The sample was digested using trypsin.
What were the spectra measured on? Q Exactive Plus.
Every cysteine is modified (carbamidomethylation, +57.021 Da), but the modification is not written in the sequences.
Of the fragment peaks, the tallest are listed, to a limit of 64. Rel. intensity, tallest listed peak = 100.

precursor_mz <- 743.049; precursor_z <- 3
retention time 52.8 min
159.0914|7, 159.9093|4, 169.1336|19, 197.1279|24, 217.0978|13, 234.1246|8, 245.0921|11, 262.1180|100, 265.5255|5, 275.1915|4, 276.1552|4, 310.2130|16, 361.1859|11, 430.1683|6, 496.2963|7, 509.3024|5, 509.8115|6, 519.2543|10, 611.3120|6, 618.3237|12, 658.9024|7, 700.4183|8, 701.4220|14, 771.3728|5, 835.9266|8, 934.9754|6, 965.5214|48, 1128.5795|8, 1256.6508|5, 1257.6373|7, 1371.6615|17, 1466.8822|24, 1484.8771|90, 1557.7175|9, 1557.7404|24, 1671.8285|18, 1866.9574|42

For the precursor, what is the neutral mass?
2226.125 Da; that is (m/z − 1.00728) times 3.

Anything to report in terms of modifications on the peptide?
No modification to report.

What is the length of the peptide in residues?
18 residues long.

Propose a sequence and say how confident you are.
#1 FNVPVLWDQYPHIVGWEK (confident)

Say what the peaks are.
276.1552 y2, 519.2543 y4, 618.3237 y5, 965.5214 y8, 1128.5795 y9, 1256.6508 y10, 1371.6615 y11, 1557.7404 y12, 835.9266 y13++, 1866.9574 y15, 262.1180 b2, 361.1859 b3, 245.0921 b2-NH3, 234.1246 a2, 169.1336 int(VP-CO), 197.1279 int(VP), 310.2130 int(PVL), 430.1683 int(WDQ), 159.0914 immonium W